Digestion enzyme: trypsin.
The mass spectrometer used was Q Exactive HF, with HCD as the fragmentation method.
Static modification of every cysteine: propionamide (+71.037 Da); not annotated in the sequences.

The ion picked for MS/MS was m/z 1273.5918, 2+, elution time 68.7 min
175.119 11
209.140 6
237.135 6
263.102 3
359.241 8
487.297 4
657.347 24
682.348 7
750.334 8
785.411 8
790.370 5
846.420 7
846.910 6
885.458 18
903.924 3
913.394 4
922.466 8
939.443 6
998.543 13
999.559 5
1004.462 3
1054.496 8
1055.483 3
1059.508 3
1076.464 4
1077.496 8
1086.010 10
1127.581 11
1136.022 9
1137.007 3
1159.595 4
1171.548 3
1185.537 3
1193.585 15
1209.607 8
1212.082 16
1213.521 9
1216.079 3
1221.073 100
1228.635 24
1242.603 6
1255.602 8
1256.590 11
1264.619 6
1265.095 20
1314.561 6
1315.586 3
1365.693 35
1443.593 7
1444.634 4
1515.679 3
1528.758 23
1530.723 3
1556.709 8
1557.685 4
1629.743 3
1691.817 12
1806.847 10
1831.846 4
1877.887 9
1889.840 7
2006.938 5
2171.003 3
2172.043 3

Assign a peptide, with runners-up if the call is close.
DFLPLETTNNNNNHHQPGAWAR, probability 90%

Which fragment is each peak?
m/z 175.12: y1
m/z 657.35: y6
m/z 785.41: y7
m/z 922.47: y8
m/z 1059.51: y9
m/z 1515.68: y13
m/z 1629.74: y14
m/z 1831.85: y16
m/z 2171.00: y19
m/z 1086.01: y19^2
m/z 1216.08: y21^2
m/z 263.10: b2
m/z 1889.84: b16
m/z 1077.50: y19-17^2
m/z 1264.62: precursor-18^2
m/z 1265.10: precursor-17^2

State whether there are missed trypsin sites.
It has none.

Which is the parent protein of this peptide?
Terminal nucleotidyltransferase 4B (TENT4B, Q8NDF8), residues 20 to 41.

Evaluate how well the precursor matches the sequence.
-6.1 ppm, based on a calculated m/z of 1273.5996.

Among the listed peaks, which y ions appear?
y1, y6, y7, y8, y9, y13, y14, y16, y19 and y21.